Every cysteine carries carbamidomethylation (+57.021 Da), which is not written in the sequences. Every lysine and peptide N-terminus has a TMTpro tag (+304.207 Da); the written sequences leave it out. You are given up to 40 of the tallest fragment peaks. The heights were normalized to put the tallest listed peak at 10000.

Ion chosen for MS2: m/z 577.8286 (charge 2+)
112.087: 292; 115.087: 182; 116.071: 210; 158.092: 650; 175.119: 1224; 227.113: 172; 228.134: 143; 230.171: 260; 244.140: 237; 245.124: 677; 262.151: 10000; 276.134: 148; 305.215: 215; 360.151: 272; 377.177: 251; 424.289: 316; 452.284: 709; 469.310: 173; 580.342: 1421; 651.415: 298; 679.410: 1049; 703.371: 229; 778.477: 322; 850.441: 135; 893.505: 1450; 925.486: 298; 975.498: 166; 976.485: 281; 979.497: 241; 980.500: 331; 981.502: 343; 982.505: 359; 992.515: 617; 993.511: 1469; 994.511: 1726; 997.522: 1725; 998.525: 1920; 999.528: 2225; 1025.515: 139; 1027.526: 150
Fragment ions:
175.119 → y1 +R
262.151 → y2 +S
377.177 → y3 +D
703.371 → y6 +QVV
452.284 → b1 +F
580.342 → b2 +Q
679.410 → b3 +V
778.477 → b4 +V
893.505 → b5 +D
158.092 → y1-NH3
244.140 → y2-H2O
245.124 → y2-NH3
360.151 → y3-NH3
424.289 → a1
651.415 → a3
228.134 → int QV
112.087 → immonium R-NH3
305.215 → cleaved tag
Possible peptides:
1. FQVVDSR (prob. 99%)
PTMs: only the fixed ones
Chemical formula: C45[13C]7H84N12[15N]2O15
Theoretical neutral mass: 1153.6416 Da
Mass error: +0.9 ppm
Protein match: 3-mercaptopyruvate sulfurtransferase (MPST, P25325)
Organism: Homo sapiens
Neutral mass: 1153.643 Da

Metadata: The sample derives from Homo sapiens. Recorded for this sample: material: cells. Enzymatic digestion was performed using trypsin. The spectra were recorded with HCD fragmentation.